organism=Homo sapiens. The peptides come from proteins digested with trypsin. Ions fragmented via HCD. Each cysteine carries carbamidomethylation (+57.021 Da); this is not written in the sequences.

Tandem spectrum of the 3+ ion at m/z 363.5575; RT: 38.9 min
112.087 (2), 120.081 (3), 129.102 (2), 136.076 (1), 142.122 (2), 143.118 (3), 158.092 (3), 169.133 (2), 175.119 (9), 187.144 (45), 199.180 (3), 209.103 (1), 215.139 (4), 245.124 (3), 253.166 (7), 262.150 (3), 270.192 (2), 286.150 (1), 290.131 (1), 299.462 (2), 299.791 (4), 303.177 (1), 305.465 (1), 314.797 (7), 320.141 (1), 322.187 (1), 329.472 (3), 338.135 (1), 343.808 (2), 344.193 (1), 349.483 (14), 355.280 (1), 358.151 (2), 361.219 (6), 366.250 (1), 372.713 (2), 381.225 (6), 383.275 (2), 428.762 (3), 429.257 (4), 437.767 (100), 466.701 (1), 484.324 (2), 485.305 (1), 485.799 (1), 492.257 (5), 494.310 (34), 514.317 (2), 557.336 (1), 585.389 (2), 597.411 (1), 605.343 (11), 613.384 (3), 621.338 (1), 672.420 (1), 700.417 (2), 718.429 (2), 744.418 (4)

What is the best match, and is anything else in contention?
* TLIRIMVSR	99%

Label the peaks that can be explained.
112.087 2 imm(R-NH3)
120.081 3 ?
129.102 2 ?
136.076 1 ?
142.122 2 ?
143.118 3 ?
158.092 3 y1-NH3
169.133 2 ?
175.119 9 y1
187.144 45 a2
199.180 3 ?
209.103 1 ?
215.139 4 b2
245.124 3 y2-NH3
253.166 7 ?
262.150 3 y2
270.192 2 internal IR
286.150 1 ?
290.131 1 ?
299.462 2 ?
299.791 4 ?
303.177 1 y5++
305.465 1 ?
314.797 7 ?
320.141 1 ?
322.187 1 ?
329.472 3 ?
338.135 1 ?
343.808 2 ?
344.193 1 y3-NH3
349.483 14 ?
355.280 1 ?
358.151 2 ?
361.219 6 y3
366.250 1 ?
372.713 2 y6-NH3++
381.225 6 y6++
383.275 2 internal LIR
428.762 3 y7-H2O++
429.257 4 y7-NH3++
437.767 100 y7++
466.701 1 ?
484.324 2 b4
485.305 1 y8-H2O++
485.799 1 y8-NH3++
492.257 5 y4
494.310 34 y8++
514.317 2 internal IRIM
557.336 1 ?
585.389 2 ?
597.411 1 b5
605.343 11 y5
613.384 3 ?
621.338 1 ?
672.420 1 ?
700.417 2 ?
718.429 2 ?
744.418 4 y6-NH3